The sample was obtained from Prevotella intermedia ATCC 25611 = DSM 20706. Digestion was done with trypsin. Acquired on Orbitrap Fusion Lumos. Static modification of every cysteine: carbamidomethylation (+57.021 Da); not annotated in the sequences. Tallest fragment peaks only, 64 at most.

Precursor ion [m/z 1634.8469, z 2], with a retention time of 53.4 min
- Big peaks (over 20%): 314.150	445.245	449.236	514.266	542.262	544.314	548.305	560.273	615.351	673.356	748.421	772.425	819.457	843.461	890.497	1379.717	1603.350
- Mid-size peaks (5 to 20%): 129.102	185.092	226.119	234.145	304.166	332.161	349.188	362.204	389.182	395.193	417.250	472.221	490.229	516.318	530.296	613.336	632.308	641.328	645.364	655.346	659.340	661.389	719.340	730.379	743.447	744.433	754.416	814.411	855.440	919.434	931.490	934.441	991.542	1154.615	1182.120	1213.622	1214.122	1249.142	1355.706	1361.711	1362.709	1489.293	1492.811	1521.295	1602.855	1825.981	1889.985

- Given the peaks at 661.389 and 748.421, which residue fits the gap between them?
  The gap comes to 87.032. The residue that fits is serine (S), residue mass 87.032.

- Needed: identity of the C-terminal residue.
  Lysine (K)

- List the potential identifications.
  DLPSFLVAKPGVNSGFM[+15.9949]IPQYTAASIVSQSK
How sure: 0.99

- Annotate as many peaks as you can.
  1379.717 (y13), 542.262 (b5-H2O), 449.236 (y4), 673.356 (b6), 445.245 (LPSF internal), 548.305 (y5), 748.421 (y7), 772.425 (b7), 544.314 (PSFLV internal), 1603.350 (precursor-CH4SO 2+ M+1), 819.457 (y8), 843.461 (b8), 560.273 (b5), 314.150 (PSF-H2O internal), 890.497 (y9), 615.351 (PSFLVA internal), 991.542 (y10), 129.102 (y1-H2O), 395.193 (b4-H2O), 332.161 (PSF internal), 234.145 (y2), 1889.985 (b18), 1154.615 (y11), 226.119 (PQ internal), 655.346 (b6-H2O), 661.389 (y6), 185.092 (PS internal), 1214.122 (y23 2+ M+1), 1602.855 (precursor-CH4SO 2+), 632.308 (PQYTAA internal), 744.433 (a7), 1825.981 (b18-CH4SO), 645.364 (a6), 362.204 (y3), 389.182 (PQY internal), 1362.709 (y13-H2O M+1), 490.229 (PQYT internal), 1361.711 (y13-H2O), 1492.811 (y14), 1249.142 (y24 2+), 754.416 (b7-H2O), 530.296 (y5-H2O), 1213.622 (y23 2+)

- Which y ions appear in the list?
  y2, y3, y4, y5, y6, y7, y8, y9, y10, y11, y13, y14, y23 and y24.

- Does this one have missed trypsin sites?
  No.

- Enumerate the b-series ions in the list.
  b5, b6, b7, b8 and b18.

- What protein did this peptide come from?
  Histidine ammonia-lyase (hutH, A0A2A6EE89), residues 363 to 393 (other genes whose proteins hold it: 2).